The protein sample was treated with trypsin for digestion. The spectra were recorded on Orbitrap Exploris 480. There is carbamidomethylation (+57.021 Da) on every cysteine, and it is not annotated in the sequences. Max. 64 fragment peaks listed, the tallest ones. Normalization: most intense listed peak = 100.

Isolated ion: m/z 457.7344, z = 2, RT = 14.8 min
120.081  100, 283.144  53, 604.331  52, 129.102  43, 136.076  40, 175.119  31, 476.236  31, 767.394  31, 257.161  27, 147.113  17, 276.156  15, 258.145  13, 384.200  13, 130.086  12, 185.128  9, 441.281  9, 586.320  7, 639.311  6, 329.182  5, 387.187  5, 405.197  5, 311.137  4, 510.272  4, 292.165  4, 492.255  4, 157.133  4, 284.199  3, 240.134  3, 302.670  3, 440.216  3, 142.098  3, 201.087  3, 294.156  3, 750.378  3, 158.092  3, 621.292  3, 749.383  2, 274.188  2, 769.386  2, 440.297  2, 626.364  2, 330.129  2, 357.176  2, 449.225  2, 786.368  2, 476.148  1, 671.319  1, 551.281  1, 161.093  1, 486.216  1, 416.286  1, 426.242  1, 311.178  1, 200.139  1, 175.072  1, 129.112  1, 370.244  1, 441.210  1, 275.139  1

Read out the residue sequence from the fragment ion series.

Converting the precursor at m/z 457.7344 (2+) to neutral mass gives 913.454 Da.

y series, read from the C-terminus, starting from water plus a proton (19.018):
y1 147.113: +128.095 = K
y2 276.156: +129.043 = E
y3 405.197: +129.041 = E
y4 476.236: +71.039 = A
y5 604.331: +128.095 = K
y6 767.394: +163.063 = Y
Step from the last y ion to MH+: 147.07 = F

b series read N-terminus first; origin at a proton (1.007):
b2 311.137: +310.130 = tentatively F + Y, order unknown
b4 510.272: +199.135 = tentatively A + K, order unknown
b5 639.311: +129.039 = E
From the last b ion up to MH+ less water: 257.14 = tentatively E + K, or R + T, order unknown

Answer: the peptide is FYKAEEK, with calculated mass 913.455 Da.

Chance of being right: 0.99
Peak labels: 147.113: y1, 276.156: y2, 405.197: y3, 476.236: y4, 604.331: y5, 302.670: y5^2+, 767.394: y6, 384.200: y6^2+, 311.137: b2, 510.272: b4, 639.311: b5, 129.102: y1-H2O, 130.086: y1-NH3, 258.145: y2-H2O, 387.187: y3-H2O, 586.320: y5-H2O, 294.156: y5-NH3^2+, 749.383: y6-H2O, 283.144: a2, 449.225: parent-NH3^2+, 200.139: internal KA, 201.087: internal AE, 292.165: internal YK, 329.182: internal KAE, 330.129: internal AEE, 120.081: F immonium, 136.076: Y immonium